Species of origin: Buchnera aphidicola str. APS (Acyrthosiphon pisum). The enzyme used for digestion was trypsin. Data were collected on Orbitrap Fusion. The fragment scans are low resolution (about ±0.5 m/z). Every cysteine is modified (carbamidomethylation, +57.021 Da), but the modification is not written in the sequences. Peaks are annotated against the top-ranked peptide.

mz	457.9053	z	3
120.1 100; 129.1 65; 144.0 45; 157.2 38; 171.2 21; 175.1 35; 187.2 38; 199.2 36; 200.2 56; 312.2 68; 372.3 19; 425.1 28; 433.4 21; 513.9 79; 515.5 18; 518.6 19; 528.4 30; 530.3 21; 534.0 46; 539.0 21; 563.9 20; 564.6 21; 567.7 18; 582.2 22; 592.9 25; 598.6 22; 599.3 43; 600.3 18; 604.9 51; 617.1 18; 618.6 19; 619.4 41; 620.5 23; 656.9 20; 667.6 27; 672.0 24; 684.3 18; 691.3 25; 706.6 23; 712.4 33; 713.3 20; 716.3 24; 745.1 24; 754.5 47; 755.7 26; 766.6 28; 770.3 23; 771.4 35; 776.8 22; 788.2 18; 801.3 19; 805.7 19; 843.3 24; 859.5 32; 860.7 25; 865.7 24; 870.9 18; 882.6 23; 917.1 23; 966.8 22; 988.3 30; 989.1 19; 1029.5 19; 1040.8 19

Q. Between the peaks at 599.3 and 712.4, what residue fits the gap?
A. The interval measures 113.1 and matches leucine or isoleucine (L/I), residue mass 113.1.

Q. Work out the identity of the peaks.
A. 175.1 y1 | 312.2 y2 | 528.4 y4 | 599.3 y5 | 712.4 y6 | 859.5 y7 | 1029.5 y9 | 515.5 y9^2+ | 157.2 y1-H2O | 563.9 y10-H2O^2+ | 200.2 a2 | 120.1 imm(F) | 600.3 y5 iso1

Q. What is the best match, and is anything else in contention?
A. NIDAVFLATDHR, 99%

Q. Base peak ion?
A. The identity of the m/z 120.1 peak is imm(F): the immonium ion of phenylalanine.